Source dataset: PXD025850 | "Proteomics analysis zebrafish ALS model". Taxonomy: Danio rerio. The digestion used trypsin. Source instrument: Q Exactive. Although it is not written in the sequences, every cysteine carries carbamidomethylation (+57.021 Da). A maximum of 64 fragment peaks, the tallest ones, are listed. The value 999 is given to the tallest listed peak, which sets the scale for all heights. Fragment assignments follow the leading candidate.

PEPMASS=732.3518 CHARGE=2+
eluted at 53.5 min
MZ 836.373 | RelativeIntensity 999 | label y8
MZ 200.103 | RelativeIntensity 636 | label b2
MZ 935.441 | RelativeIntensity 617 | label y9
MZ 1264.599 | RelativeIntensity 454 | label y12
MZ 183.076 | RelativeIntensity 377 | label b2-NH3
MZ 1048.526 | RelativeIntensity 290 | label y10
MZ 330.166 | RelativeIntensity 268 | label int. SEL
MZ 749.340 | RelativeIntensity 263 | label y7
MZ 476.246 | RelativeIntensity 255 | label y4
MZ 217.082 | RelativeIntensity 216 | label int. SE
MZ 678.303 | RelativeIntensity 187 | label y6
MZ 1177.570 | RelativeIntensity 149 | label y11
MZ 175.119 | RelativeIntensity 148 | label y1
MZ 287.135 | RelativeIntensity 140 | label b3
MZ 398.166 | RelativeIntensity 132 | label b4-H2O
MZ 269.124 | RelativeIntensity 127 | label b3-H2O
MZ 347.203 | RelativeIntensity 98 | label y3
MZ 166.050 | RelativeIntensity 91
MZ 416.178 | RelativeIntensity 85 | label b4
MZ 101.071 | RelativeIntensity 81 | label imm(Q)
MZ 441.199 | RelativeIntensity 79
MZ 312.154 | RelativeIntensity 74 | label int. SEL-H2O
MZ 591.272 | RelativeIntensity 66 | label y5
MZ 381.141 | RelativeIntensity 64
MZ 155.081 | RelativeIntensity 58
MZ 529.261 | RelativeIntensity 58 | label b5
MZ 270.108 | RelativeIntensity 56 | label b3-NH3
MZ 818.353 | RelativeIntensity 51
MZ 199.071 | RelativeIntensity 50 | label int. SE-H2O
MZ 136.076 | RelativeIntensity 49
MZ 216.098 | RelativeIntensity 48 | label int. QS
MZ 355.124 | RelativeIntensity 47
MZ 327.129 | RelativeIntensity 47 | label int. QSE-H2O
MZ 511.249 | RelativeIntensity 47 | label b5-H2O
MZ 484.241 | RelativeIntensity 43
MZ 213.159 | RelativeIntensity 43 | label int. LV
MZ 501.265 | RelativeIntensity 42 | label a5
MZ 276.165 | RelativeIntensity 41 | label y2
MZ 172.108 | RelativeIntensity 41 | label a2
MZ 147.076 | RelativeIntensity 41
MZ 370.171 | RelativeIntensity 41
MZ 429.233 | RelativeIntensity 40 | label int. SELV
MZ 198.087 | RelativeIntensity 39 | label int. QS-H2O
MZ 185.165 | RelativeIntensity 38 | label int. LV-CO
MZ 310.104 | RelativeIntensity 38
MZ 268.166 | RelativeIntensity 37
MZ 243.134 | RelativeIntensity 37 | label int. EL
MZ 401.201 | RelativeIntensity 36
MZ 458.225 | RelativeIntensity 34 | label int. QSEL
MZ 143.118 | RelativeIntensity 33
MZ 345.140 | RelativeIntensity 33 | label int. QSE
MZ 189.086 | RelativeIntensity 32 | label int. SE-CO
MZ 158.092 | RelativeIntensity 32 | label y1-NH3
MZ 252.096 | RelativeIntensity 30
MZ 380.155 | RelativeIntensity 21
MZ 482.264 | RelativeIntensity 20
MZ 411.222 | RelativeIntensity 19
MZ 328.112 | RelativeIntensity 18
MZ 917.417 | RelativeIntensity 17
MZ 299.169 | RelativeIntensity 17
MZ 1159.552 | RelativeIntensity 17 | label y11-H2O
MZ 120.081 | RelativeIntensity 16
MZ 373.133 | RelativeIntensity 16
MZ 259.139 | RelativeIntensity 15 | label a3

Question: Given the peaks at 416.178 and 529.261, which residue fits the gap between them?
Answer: That is a gap of 113.083, so it matches leucine or isoleucine (L/I) (residue mass 113.084).

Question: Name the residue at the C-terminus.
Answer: Arginine (R).

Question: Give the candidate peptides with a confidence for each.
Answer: AQSELVSASDEATR
Assignment confidence: near certain

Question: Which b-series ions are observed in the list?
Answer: b2, b3, b4 and b5.